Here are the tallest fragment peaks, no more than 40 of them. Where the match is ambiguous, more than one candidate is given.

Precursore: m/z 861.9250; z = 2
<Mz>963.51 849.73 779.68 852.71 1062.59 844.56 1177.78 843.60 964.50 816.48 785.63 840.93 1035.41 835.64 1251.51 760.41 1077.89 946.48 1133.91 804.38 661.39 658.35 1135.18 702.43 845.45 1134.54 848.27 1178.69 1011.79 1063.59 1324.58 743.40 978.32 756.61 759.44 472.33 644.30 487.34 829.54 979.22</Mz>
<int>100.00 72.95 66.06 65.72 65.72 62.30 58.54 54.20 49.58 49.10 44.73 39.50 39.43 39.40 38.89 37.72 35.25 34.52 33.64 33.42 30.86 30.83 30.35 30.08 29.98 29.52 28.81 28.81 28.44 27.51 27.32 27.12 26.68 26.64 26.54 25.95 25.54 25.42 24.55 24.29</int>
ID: C[+57.0215]LC[+57.0215]NLVFNSQLAQR [highly likely]
Modified residues: carbamidomethylation on C1 and carbamidomethylation on C3; Chemical formula: C72H119N23O22S2; Precursor error: +0.8 ppm; Share of listed intensity explained: 34%; Species: Magallana gigas
Peak identities:
ion	m/z
y4	487.34
y6 +SQ	702.43
y7 +N	816.48
y8 +F	963.51
y9 +V	1062.59
b5	661.39
b6 +V	760.41
b5-17	644.30
b6-17	743.40
precursor-18^2	852.71
y8+i	964.50
y9+i	1063.59

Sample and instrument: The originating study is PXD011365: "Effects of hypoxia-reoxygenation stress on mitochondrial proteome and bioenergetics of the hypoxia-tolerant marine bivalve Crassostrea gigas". The biological material was derived from Magallana gigas. Experimental condition: material: gill mitochondria; extract: phosphoprotein-enriched mitochondrial proteins. Digested with trypsin. The fragment scans are low resolution (about ±0.5 m/z).